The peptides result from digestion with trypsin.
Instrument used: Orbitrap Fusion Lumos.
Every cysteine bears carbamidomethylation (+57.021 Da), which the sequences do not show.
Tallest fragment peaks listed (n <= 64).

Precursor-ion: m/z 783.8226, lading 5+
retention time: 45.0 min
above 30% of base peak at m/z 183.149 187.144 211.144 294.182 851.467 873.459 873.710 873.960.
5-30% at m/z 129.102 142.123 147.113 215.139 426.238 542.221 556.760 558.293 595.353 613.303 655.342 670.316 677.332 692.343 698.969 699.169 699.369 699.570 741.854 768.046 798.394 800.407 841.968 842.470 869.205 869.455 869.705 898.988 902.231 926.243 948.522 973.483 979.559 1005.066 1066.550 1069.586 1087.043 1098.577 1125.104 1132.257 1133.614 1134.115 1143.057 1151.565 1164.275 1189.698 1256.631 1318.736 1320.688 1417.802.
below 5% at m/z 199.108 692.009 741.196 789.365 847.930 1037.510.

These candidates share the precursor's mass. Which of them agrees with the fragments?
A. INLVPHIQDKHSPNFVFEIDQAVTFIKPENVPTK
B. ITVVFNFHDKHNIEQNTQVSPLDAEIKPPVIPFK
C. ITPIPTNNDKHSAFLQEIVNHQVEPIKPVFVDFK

It is C, ITPIPTNNDKHSAFLQEIVNHQVEPIKPVFVDFK. Ion types: b and y; matched: 1 for A, 4 for B and 18 for C.

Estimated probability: 99%
Marked peaks: y1-H2O (129.102), y1 (147.113), a2 (187.144), b2 (215.139), y2 (294.182), y7 2+ (426.238), int(PTNND) (542.221), int(PVFVD) (558.293), y10 2+ (595.353), y5 (655.342), int(PTNNDK) (670.316), y14 2+ (841.968), y14 2+ isotope (842.470), b8 (851.467), y15 2+ (898.988), y16 2+ (948.522), y8 (979.559), y17 2+ (1005.066), y18 2+ (1069.586), y19-NH3 2+ (1125.104), y19 2+ (1133.614), y19 2+ isotope (1134.115), y30 3+ (1164.275), y10 (1189.698), y11 (1318.736), y12 (1417.802)